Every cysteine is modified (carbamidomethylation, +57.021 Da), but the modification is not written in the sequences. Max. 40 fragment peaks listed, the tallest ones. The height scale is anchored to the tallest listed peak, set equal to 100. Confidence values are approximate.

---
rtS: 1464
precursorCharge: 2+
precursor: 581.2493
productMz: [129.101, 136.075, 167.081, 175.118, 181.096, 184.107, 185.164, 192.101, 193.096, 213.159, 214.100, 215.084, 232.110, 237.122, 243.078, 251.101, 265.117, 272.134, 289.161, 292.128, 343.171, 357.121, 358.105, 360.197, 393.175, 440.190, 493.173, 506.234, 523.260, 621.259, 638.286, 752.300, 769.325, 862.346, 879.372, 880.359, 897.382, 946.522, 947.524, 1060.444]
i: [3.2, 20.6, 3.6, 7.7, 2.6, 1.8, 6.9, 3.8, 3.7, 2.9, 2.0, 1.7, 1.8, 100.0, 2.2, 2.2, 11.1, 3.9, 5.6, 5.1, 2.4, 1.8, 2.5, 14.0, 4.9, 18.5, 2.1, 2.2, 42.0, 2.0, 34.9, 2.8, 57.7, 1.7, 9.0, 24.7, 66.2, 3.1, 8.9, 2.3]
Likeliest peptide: TYQMDYANR (confidence 0.99)
PTMs: none
Monoisotopic mass: 1160.4921 Da
Precursor error: -6.9 ppm
Explained intensity: 88%
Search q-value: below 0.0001
Protein: Delta-aminolevulinic acid dehydratase (Fjoh_0957, A5FLC6)
Species: Flavobacterium johnsoniae
Neutral mass: 1160.484 Da
Marked peaks: 237.122 (a(2)), 897.382 (y(7)), 769.325 (y(6)), 523.260 (y(4)), 638.286 (y(5)), 880.359 (y(7)-NH3), 136.075 (imm. Y), 440.190 (y(7)-H2O 2+), 360.197 (y(3)), 265.117 (b(2)), 879.372 (y(7)-H2O), 175.118 (y(1)), 289.161 (y(2)), 292.128 (int YQ), 393.175 (b(3)), 272.134 (y(2)-NH3), 752.300 (y(6)-NH3), 343.171 (y(3)-NH3), 1060.444 (y(8)), 506.234 (y(4)-NH3), 621.259 (y(5)-NH3)

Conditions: Material from Flavobacterium johnsoniae UW101 was analysed. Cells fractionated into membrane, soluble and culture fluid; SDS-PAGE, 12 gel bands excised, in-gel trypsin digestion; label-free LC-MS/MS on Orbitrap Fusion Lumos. Sample details: strain: UW101; material: soluble fraction; extract: SDS-PAGE gel bands, trypsin digest. The digestion used trypsin. The instrument used was Orbitrap Fusion Lumos.